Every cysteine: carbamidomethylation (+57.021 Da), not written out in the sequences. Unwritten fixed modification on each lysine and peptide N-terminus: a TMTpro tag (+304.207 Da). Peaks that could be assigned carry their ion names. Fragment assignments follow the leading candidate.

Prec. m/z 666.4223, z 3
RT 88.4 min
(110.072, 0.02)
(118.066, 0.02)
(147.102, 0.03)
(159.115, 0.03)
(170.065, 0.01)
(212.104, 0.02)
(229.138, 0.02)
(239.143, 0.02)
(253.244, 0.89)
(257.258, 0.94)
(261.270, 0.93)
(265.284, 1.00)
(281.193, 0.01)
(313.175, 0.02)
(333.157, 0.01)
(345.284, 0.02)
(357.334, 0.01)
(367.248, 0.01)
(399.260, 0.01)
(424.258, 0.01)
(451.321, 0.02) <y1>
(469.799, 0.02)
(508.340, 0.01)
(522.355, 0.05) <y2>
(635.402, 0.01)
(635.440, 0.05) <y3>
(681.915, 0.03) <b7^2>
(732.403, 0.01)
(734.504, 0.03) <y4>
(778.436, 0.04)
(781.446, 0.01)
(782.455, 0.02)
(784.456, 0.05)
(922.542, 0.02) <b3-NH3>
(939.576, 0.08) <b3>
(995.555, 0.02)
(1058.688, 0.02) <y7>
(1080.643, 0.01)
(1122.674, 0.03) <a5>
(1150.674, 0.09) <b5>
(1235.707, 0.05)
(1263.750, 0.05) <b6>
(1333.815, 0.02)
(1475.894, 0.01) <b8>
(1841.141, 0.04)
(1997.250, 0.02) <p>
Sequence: SKDPNIVIAK (probable)
Modified residues: only the fixed ones
Formula: C72[13C]21H160N16[15N]6O24
Calculated mass: 1996.2502 Da
Share of listed intensity explained: 11%
Backbone bonds with an ion: 6 of 9
Observed mass: 1996.245 Da
Specificity: one end was not made by the enzyme

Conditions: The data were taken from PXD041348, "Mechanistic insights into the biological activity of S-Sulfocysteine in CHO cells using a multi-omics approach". Species of origin: Cricetulus griseus. The sample: run type: fraction series; strain: CHO-K1 GS; material: cells; extract: tryptic peptides, high pH reversed-phase fraction; fraction: fraction 4. Enzyme used for proteolysis: trypsin. The instrument was timsTOF Pro.